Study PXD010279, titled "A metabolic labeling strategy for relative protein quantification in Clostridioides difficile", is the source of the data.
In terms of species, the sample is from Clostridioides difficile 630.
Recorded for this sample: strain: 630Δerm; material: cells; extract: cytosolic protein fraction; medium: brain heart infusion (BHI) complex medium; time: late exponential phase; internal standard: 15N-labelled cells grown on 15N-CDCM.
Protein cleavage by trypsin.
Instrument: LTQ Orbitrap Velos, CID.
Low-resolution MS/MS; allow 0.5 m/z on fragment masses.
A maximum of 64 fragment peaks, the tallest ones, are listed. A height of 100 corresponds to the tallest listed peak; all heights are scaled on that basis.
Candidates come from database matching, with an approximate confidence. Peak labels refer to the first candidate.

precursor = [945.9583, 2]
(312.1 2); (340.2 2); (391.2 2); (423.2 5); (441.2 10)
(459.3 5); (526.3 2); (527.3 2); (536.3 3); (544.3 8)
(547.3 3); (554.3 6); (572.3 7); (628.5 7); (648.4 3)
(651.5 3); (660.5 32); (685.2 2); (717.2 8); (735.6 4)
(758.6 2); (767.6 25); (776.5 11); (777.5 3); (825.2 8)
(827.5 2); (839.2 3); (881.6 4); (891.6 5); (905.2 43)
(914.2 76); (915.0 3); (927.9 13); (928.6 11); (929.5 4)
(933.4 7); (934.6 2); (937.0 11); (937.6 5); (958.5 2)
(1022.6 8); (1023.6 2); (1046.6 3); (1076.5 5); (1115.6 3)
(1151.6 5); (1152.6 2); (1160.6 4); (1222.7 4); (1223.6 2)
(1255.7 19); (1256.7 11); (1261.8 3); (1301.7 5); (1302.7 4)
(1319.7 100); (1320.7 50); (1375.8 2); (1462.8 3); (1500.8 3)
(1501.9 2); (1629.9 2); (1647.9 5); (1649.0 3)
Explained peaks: 391.2 y3 +M(+15.99)PK | 547.3 y5 +GV | 648.4 y6 +T | 776.5 y7 +K | 891.6 y8 +D | 1022.6 y9 +M | 1151.6 y10 +E | 1222.7 y11 +A | 1319.7 y12 +P | 660.5 y12^2 | 717.2 y13^2 +L | 767.6 y14^2 +T | 825.2 y15^2 +D | 881.6 y16^2 +L | 459.3 b4 | 572.3 b5 +L | 1115.6 b10 | 1500.8 b14 | 1647.9 b15 +M(+15.99) | 1301.7 y12-H2O | 340.2 b3-H2O | 441.2 b4-H2O | 554.3 b5-H2O | 1629.9 b15-H2O | 544.3 a5 | 937.0 precursor-H2O^2 | 777.5 y7 13C | 1023.6 y9 13C | 1152.6 y10 13C | 1223.6 y11 13C | 1320.7 y12 13C | 1501.9 b14 13C
Candidate: ELDTLPAEMDKTGVM(+15.99)PK
Estimated probability: 99%
Bonds covered: 14 of 16; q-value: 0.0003; Measured neutral mass: 1889.902 Da; Stretches of unproven order: G13-V14, P16-K17